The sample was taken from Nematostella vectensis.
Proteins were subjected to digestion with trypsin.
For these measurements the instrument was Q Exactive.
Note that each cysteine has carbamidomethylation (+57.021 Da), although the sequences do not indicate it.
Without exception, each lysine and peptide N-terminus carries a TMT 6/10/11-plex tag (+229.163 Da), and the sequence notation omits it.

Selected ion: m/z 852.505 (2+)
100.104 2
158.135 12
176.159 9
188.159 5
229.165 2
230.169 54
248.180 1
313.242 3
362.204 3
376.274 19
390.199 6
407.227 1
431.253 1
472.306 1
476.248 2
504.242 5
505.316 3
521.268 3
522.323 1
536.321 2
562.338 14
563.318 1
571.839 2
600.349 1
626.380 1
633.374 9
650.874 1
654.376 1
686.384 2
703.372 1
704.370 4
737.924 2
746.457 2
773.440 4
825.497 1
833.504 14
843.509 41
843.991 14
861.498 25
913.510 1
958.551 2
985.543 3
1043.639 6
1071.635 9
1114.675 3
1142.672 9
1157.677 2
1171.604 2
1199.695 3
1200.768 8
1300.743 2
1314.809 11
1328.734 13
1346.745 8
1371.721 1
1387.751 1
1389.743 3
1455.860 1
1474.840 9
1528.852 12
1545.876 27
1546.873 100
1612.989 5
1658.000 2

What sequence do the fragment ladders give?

Converting the precursor at m/z 852.505 (2+) to neutral mass gives 1702.995 Da.

y series, read from the C-terminus, beginning at water plus a proton (19.018):
y1 376.274: +357.256 = K(+229.16)
y2 505.316: +129.042 = E
y3 562.338: +57.022 = G
y4 633.374: +71.036 = A
y5 746.457: +113.083 = L/I
y6 843.509: +97.052 = P
y7 1200.768: +357.259 = K(+229.16)
y8 1314.809: +114.041 = N
Whole peptide (MH+) minus the last y ion: 389.19 = C(+57.02) with the terminal +229.16

The b series is read from the N-terminus and starts from a proton (1.007):
b1 390.199: +389.192 = C(+57.02) with the terminal +229.16
b2 504.242: +114.043 = N
b3 861.498: +357.256 = K(+229.16)
b4 958.551: +97.053 = P
b5 1071.635: +113.084 = L/I
b6 1142.672: +71.037 = A
b7 1199.695: +57.023 = G
b8 1328.734: +129.039 = E
Last b -> MH+ - H2O (whole peptide): 357.26 = K(+229.16)

Result: CNKPLAGEK, 1703.001 Da (calculated). Telling L from I takes more than these masses.

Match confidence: 99%
Annotation: y1 376.274, y2 505.316, y3 562.338, y4 633.374, y5 746.457, y6 843.509, y7 1200.768, y8 1314.809, b1 390.199, b2 504.242, b3 861.498, b4 958.551, b5 1071.635, b5²⁺ 536.321, b6 1142.672, b6²⁺ 571.839, b7 1199.695, b7²⁺ 600.349, b8 1328.734, y6-H2O 825.497, a1 362.204, a2 476.248, a3 833.504, a5 1043.639, a6 1114.675, a8 1300.743, precursor-NH3²⁺ 843.991, int(NK) 472.306, cleaved tag 230.169